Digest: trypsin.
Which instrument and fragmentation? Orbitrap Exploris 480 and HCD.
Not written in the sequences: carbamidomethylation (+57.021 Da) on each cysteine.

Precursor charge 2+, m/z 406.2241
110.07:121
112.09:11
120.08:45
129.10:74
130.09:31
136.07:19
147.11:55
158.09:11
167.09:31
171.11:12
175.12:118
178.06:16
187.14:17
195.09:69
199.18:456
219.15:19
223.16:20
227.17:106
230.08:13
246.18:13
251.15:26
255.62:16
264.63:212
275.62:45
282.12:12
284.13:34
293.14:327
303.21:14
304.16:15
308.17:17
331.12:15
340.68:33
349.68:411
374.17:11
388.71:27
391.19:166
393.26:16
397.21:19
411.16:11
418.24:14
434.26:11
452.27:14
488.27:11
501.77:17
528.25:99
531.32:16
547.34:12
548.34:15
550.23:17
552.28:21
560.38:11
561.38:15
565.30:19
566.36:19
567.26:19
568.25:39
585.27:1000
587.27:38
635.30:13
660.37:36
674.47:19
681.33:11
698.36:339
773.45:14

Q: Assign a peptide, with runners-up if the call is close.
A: ILGHSER
Match probability: 0.99

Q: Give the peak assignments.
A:
110.07	imm(H)
112.09	imm(R-NH3)
158.09	y1-NH3
167.09	internal GH-CO
171.11	internal LG
175.12	y1
195.09	internal GH
199.18	a2
227.17	b2
255.62	y4-H2O++
264.63	y4++
282.12	internal GHS
284.13	y5-H2O++
293.14	y5++
304.16	y2
308.17	internal LGH
340.68	y6-H2O++
349.68	y6++
374.17	y3-NH3
391.19	y3
411.16	internal GHSE
528.25	y4
567.26	y5-H2O
568.25	y5-NH3
585.27	y5
681.33	y6-NH3
698.36	y6

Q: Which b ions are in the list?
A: b2.

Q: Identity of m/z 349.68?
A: m/z 349.68 is due to y6++, that is, the last 6 residues (LGHSER), charge 2+.